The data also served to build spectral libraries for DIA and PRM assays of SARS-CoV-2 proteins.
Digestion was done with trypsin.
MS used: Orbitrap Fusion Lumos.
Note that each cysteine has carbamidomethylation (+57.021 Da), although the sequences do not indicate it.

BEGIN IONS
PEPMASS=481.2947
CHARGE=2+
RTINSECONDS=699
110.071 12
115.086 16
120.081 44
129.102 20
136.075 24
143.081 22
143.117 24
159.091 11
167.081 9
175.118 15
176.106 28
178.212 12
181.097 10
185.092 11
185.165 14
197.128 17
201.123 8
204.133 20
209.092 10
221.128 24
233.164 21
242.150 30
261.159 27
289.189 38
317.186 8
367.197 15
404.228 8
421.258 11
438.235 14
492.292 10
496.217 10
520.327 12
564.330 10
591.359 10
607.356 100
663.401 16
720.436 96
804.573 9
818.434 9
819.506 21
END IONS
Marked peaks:
ion	m/z
y5	607.356
y6	720.436
immonium F	120.081
b3	242.150
b2	143.081
y7	819.506
a2	115.086
y1	175.118
y4	520.327
y3	421.258
LS internal	201.123
y3-NH3	404.228
Putative peptide: AAVLSVFVR
Assignment confidence: 0.99
Mods: none
Precursor mass error: -0.8 ppm
Matched intensity: 46%
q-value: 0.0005
Neutral mass: 960.575 Da
Order not shown by the fragments: F7-V8